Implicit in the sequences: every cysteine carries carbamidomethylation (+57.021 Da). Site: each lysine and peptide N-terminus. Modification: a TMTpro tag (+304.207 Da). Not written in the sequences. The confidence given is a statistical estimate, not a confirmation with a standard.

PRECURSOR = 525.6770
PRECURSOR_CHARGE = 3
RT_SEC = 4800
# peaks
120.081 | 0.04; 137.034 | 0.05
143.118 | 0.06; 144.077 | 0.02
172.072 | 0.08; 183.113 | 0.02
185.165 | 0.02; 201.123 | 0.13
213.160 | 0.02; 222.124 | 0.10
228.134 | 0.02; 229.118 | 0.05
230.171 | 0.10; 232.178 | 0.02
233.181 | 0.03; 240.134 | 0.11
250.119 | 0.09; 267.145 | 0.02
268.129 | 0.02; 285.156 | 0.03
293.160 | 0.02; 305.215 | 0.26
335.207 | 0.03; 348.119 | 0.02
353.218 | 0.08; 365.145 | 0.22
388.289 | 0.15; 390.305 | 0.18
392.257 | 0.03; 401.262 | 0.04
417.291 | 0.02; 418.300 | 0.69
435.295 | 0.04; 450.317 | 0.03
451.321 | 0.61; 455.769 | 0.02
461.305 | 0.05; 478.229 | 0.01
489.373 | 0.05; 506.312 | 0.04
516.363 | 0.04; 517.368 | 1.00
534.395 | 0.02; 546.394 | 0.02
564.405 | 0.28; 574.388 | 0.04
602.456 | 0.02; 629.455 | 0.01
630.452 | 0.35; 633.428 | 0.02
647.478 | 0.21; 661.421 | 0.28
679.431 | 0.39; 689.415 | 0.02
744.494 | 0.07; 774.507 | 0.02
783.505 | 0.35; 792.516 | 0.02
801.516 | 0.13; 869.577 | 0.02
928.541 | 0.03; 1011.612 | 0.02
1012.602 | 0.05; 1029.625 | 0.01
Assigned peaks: internal-NG-CO 144.08, internal-NG 172.07, internal-VL-CO 185.17, internal-VL 213.16, internal-LN 228.13, internal-GID[-18.0106] 268.13, internal-LNG 285.16, tag ion 305.22, a1 390.31, b1 418.30, y1 451.32, a2 489.37, b2 517.37, y2-H2O 546.39, y2 564.41, a3 602.46, b3 630.45, y3 661.42, b4 744.49, y4 774.51, b5-H2O 783.51, b5 801.52, y6-NH3 928.54, b7 1011.61
Interpretation: IVLNGID[-18.0106]LK
Probability: 0.70
Precursor neutral mass: 1574.009 Da

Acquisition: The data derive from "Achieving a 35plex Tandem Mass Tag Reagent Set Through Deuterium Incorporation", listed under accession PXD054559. Sampled organism(s): Homo sapiens. Sample conditions: material: cells. The peptides result from digestion with trypsin. Peptides were fragmented with HCD.